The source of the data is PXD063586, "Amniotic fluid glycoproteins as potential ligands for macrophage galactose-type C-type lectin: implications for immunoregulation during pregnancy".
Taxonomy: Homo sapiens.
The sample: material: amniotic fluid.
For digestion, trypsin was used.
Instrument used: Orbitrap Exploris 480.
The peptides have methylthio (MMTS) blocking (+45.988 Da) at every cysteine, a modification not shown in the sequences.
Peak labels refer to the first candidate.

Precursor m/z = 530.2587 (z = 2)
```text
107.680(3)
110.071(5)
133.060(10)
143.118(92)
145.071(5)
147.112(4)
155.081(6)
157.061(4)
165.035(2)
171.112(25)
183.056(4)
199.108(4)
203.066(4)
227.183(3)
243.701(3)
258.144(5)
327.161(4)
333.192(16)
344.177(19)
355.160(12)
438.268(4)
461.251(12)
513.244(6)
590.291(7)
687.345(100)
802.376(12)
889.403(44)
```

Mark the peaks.
147.11: y1 +K, 333.19: y2 +W, 461.25: y4 +GA, 590.29: y5 +E, 687.35: y6 +P, 344.18: y6 2+, 802.38: y7 +D, 889.40: y8 +S, 171.11: b2 +GL, 258.14: b3 +S, 355.16: b4-H2O, 143.12: a2, 203.07: internal SD

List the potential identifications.
GLSDPEGAWK [secure]

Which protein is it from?
C-type lectin domain family 10 member A (CLEC10A, Q8IUN9), residues 240 to 249.

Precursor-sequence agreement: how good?
Theoretical m/z = 530.2589, thus error = -0.4 ppm.

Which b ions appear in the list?
b2 and b3.

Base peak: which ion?
m/z 687.345 is labelled y6, which refers to the last 6 residues (PEGAWK), charge 1+.